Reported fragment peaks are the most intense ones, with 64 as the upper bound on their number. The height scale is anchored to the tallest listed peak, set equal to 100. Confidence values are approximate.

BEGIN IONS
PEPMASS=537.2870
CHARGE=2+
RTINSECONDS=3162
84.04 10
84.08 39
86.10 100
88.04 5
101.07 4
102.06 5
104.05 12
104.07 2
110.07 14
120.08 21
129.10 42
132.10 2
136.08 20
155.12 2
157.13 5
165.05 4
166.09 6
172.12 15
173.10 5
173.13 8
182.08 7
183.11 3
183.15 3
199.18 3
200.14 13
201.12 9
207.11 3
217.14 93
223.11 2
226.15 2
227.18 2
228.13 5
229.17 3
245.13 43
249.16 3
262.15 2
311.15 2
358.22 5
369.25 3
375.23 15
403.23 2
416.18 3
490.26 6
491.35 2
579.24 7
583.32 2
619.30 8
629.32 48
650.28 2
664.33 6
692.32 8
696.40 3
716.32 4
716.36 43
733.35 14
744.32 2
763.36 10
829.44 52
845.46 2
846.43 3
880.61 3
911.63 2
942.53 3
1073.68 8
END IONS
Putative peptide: MIISPERLD (confidence 0.98)
Chemical formula: C46H80N12O15S | Monoisotopic mass: 1072.5587 Da | Mass error: +0.7 ppm | Bond coverage: 5 of 8 | Taxon: Homo sapiens | Observed mass: 1072.559 Da
Fragment annotation: 403.23 = y3; 629.32 = y5; 716.36 = y6; 829.44 = y7; 942.53 = y8; 245.13 = b2; 358.22 = b3; 217.14 = a2; 173.13 = internal-IS-28; 183.11 = internal-IS-18; 199.18 = internal-II-28; 201.12 = internal-IS; 227.18 = internal-II; 84.04 = Imm-E-18; 86.10 = Imm-L/I; 88.04 = Imm-D; 102.06 = Imm-E; 104.05 = Imm-M
Probably co-isolated: DGKDYIALNEDLRS (3+, m/z 536.93): 262.15 = y2; 375.23 = y3; 416.18 = b4; 490.26 = y4; 579.24 = b5; 619.30 = y5; 692.32 = b6; 733.35 = y6; 763.36 = b7; 846.43 = y7

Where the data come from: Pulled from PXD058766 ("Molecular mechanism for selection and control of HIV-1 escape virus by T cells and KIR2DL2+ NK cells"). The study's record names Homo sapiens and Human immunodeficiency virus 1. Recorded for this sample: strain: CD4.221-C*12:02; material: B lymphoblastoid cells; treatment: HIV-1 NL4-3 PolV472A infection; genotype: virus Pol V472A mutant; time: 3 days post infection; extract: HLA class I peptides (W6/32 immunoprecipitation); fraction: even fraction pool. Measurement was carried out with no protease digestion. Acquired on Q Exactive HF.